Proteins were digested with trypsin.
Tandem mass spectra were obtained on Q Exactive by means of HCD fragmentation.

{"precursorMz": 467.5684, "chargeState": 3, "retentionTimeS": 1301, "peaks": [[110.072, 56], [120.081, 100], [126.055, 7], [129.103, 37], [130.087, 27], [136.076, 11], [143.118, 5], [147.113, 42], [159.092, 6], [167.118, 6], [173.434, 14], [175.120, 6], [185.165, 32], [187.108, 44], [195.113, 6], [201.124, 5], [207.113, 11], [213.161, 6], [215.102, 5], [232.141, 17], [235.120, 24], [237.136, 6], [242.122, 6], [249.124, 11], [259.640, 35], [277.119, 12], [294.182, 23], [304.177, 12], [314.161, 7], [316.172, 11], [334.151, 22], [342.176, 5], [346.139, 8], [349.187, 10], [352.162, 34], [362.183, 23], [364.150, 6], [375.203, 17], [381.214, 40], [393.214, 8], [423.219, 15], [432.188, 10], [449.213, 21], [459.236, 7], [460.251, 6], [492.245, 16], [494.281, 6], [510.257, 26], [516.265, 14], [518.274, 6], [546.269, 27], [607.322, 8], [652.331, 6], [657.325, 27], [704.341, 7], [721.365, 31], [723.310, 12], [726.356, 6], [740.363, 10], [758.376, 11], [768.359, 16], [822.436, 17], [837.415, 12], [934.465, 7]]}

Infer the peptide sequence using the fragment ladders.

The 3+ precursor ion, m/z 467.5684, has neutral mass 1399.683 Da.

Beginning at water plus a proton (19.018), read the y ions from the C-terminus:
y1 147.113: +128.095 = K
y2 294.182: +147.069 = F
y3 381.214: +87.032 = S
y4 510.257: +129.043 = E
y5 657.325: +147.068 = F
y6 758.376: +101.051 = T
From the last y ion to the whole peptide (MH+): 642.31 = an unassigned stretch

b series, read from the N-terminus, starting from a proton (1.007):
b2 215.102: +214.095 = a gap (could be D + V, in either order)
b3 352.162: +137.060 = H
b4 449.213: +97.051 = P
b5 546.269: +97.056 = P

The complement of y 758.376 lies 97.05 from b 546.269: P

Putting the steps together: <gap 214.095>HPPPTFESFK. This is not a full sequence.

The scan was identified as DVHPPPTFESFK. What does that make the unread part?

The gap of 214.095 is DV, calculated 214.095.
The peptide's calculated mass is 1399.677 Da.

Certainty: almost certain
Fragment matches:
147.11  y(1)+
294.18  y(2)+
381.21  y(3)+
510.26  y(4)+
657.33  y(5)+
758.38  y(6)+
215.10  b(2)+
352.16  b(3)+
449.21  b(4)+
546.27  b(5)+
129.10  y(1)-H2O+
130.09  y(1)-NH3+
492.25  y(4)-H2O+
740.36  y(6)-H2O+
837.42  y(7)-H2O+
934.47  y(8)-H2O+
516.27  y(9)-H2O++
334.15  b(3)-H2O+
726.36  b(7)-H2O+
187.11  a(2)+
518.27  a(5)+
167.12  int. PP-CO
195.11  int. PP
235.12  int. HP
237.14  int. VH
249.12  int. TF
277.12  int. FE
346.14  int. FES-H2O
364.15  int. FES
393.21  int. PPPT
110.07  immonium H
120.08  immonium F